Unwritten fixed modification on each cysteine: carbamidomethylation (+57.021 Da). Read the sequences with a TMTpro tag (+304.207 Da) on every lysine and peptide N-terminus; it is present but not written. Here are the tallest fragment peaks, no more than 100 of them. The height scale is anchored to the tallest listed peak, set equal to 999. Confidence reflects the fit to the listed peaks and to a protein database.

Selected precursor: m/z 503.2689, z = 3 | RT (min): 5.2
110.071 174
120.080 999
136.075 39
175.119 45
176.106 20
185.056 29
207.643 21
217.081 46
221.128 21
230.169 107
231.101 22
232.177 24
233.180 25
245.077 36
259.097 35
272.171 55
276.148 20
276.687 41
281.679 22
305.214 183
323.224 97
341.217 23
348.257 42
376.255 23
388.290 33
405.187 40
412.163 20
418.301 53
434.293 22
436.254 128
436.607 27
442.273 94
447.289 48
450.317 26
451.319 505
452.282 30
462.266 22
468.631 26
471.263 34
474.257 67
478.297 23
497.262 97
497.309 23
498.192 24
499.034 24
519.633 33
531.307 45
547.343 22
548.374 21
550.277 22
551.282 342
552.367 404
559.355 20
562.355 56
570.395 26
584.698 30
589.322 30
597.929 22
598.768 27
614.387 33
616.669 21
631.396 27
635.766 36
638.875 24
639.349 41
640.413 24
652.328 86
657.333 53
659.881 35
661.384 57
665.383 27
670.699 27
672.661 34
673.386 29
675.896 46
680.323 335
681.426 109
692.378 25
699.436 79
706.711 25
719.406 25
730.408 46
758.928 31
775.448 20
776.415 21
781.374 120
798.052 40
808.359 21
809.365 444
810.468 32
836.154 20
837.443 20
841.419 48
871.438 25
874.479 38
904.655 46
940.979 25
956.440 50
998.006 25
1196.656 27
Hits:
#1 MDEEFTK (0.99)
Mods: only the fixed ones
Molecular formula: C54[13C]14H108N10[15N]4O21S
Error: -2.4 ppm
Explained intensity: 59%
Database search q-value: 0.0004
Order not shown by the fragments: none
Fragment matches:
- 120.080: immonium F
- 217.081: int DE-CO
- 245.077: int DE
- 276.687: y2++
- 305.214: whole tag
- 341.217: y3-H2O++
- 434.293: y1-NH3
- 436.254: b1
- 451.319: y1
- 497.262: prec-H2O+++
- 551.282: b2
- 552.367: y2
- 652.328: a3
- 680.323: b3
- 681.426: y3-H2O
- 699.436: y3
- 781.374: a4
- 809.365: b4
- 810.468: y4-H2O
- 956.440: b5

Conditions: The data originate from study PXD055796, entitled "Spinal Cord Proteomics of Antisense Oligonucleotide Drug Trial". Sample: Homo sapiens. Conditions of this sample: run type: fraction series; material: spinal cord tissue; extract: high-pH reversed-phase peptide fraction; fraction: 58. Protease: trypsin. Tandem mass spectra were obtained on Orbitrap Astral by means of HCD fragmentation.